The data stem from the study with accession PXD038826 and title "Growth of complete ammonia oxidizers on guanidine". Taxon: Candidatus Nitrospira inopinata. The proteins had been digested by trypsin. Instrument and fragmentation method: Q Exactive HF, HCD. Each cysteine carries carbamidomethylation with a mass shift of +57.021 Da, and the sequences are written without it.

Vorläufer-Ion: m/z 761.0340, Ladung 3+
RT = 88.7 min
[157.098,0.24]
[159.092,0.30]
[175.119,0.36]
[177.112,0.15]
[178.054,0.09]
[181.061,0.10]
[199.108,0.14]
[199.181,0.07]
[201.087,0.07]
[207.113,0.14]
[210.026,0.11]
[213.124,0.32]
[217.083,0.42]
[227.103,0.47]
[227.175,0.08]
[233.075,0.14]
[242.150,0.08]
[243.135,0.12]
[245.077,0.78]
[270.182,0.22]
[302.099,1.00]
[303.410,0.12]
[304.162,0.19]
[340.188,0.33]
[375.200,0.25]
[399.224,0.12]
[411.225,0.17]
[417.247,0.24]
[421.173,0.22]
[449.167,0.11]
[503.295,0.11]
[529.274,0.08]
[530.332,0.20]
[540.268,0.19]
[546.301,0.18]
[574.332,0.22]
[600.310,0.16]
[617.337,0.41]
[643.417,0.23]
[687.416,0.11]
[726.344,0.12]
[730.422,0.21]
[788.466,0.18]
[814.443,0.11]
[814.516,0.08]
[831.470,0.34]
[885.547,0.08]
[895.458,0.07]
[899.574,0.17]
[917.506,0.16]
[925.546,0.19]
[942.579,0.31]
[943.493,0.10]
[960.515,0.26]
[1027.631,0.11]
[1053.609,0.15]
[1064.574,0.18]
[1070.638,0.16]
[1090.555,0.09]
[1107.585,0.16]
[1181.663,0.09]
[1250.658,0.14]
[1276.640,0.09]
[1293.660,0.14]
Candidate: DEGFPELAEWFETLAK(carb)AER (confidence 0.90)
PTMs: carbamylation on K16
Formula: C103H149N25O34
Monoisotopic mass: 2280.0699 Da
Precursor error: +4.5 ppm
Bond coverage: 13 of 18
Organism: Candidatus Nitrospira
Precursor neutral mass: 2280.080 Da
Residues the ladder does not order: D1-E2, P5-E9
Interpreted peaks: 159.092 = immonium W, 175.119 = y1, 199.108 = internal PE-28, 201.087 = internal AE, 217.083 = a2, 227.103 = internal PE, 243.135 = internal EL, 245.077 = b2, 302.099 = b3, 304.162 = y2, 340.188 = internal PEL, 375.200 = y3, 411.225 = internal PELA, 421.173 = a4, 449.167 = b4, 529.274 = y4-17, 540.268 = internal PELAE, 546.301 = y4, 600.310 = y5-17, 617.337 = y5, 726.344 = internal PELAEW, 730.422 = y6, 814.443 = y7-17, 831.470 = y7, 943.493 = y8-17, 960.515 = y8, 1090.555 = y9-17, 1107.585 = y9, 1276.640 = y10-17, 1293.660 = y10